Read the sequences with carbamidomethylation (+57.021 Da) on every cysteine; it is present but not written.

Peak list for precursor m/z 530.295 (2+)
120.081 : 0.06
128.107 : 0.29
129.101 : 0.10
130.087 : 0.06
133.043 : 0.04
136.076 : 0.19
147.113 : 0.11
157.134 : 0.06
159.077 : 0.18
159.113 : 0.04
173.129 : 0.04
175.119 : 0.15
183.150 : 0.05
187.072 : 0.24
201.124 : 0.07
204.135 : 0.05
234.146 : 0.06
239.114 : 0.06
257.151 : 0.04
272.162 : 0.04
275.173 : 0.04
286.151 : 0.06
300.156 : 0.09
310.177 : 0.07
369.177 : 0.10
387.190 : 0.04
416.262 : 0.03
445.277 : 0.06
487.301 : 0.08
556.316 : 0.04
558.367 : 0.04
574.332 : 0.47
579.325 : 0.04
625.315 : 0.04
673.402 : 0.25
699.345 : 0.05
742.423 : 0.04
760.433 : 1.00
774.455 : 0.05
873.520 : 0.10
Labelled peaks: y1 +R = 175.119; y3 +LQ = 416.262; y4 +A = 487.301; y5 +S = 574.332; y6 +V = 673.402; y7 +S = 760.433; y8 +I = 873.520; b2 +DA = 187.072; b3 +I = 300.156; b4 +S = 387.190; y2-NH3 = 286.151; y7-H2O = 742.423; b4-H2O = 369.177; a2 = 159.077; a3 = 272.162; internal IS-CO = 173.129; internal IS = 201.124
Putative IDs: {"DAISVSALQR": "secure, 99%"}
Chemical formula: C44H78N14O16
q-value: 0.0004
Order not shown by the fragments: D1-A2, L8-Q9

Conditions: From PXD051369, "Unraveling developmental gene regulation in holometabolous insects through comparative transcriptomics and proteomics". The sample under study is from Bombyx mori. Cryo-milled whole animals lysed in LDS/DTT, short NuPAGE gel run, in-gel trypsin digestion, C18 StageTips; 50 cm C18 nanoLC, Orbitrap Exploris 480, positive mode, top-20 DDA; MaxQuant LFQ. Conditions of this sample: material: whole animal; time: pupa, day 3 post-pupation; stage: pupa. The digesting enzyme was trypsin. MS2 spectra: HCD, acquired on Orbitrap Exploris 480.